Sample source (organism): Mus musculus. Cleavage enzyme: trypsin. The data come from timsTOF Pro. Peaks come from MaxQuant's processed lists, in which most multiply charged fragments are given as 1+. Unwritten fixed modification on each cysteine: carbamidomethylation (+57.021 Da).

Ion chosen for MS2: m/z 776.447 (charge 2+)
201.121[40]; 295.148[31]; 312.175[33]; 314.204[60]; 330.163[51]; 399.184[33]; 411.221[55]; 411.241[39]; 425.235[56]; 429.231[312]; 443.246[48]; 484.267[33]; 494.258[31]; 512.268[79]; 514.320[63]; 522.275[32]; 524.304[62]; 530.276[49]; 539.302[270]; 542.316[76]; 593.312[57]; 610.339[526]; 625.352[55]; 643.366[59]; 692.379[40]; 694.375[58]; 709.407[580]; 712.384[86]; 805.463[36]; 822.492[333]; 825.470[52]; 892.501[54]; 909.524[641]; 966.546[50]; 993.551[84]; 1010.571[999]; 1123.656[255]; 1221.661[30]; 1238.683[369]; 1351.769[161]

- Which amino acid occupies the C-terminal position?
  R, that is, arginine.

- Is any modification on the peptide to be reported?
  No reportable modification.

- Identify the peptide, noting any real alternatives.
    TVIDITSLVAGAVHR (confidence 99%)

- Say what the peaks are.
  312.18 (y2 +HR), 411.24 (y3 +V), 539.30 (y5 +GA), 610.34 (y6 +A), 709.41 (y7 +V), 822.49 (y8 +L), 909.52 (y9 +S), 1010.57 (y10 +T), 1123.66 (y11 +I), 1238.68 (y12 +D), 1351.77 (y13 +I), 201.12 (b2 +TV), 314.20 (b3 +I), 429.23 (b4 +D), 542.32 (b5 +I), 643.37 (b6 +T), 295.15 (y2-17), 522.28 (y5-17), 593.31 (y6-17), 692.38 (y7-17), 805.46 (y8-17), 892.50 (y9-17), 993.55 (y10-17), 1221.66 (y12-17), 411.22 (b4-18), 524.30 (b5-18), 625.35 (b6-18), 712.38 (b7-18), 825.47 (b8-18), 514.32 (a5), 330.16 (DIT internal), 443.25 (IDIT internal)

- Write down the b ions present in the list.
  b2, b3, b4, b5 and b6.

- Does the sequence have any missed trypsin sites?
  No missed cleavages.

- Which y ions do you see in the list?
  y2, y3, y5, y6, y7, y8, y9, y10, y11, y12 and y13.

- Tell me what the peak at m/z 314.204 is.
  Identity of m/z 314.204: b3 - the first 3 residues (TVI), charge 1+.